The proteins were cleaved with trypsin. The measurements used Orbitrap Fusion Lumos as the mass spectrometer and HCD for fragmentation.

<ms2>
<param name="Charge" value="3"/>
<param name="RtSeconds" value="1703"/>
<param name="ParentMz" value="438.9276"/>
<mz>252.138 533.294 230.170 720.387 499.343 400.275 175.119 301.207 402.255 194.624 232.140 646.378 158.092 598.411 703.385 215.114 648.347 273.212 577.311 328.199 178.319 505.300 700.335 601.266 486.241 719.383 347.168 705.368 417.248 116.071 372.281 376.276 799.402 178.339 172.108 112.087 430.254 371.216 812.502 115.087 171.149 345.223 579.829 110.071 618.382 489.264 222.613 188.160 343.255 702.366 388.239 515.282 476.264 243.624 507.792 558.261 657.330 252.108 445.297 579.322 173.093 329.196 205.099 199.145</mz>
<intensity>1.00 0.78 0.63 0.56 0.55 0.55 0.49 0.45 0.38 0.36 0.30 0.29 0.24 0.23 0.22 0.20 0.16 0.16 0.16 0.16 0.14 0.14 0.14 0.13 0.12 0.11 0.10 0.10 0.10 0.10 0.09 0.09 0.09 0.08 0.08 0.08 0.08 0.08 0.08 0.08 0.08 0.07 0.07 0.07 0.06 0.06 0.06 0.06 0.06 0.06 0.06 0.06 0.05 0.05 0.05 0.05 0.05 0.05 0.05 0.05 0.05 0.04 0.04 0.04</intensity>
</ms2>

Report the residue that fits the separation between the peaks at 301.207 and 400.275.
gap=99.068; residue=valine (V); residue mass=99.068

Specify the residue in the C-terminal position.
Arginine, R.

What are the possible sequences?
* [+229.1629]-AVVVVDDRGR, 99%

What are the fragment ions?
252.138 y4^2
230.170 cleaved tag
499.343 b3
400.275 b2
175.119 y1
301.207 b1
194.624 y3^2
232.140 y2
158.092 y1-NH3
598.411 b4
215.114 y2-NH3
273.212 a1
700.335 y6-NH3
601.266 y5-NH3
486.241 y4-NH3
372.281 a2
799.402 y7-NH3
112.087 immonium R-NH3
371.216 y3-NH3
812.502 b6
171.149 internal-VV-CO
388.239 y3
243.624 y4-NH3^2
507.792 y9^2
199.145 internal-VV

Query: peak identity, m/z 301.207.
What appears at m/z 301.207 is b1, namely the first residue (A), charge 1+.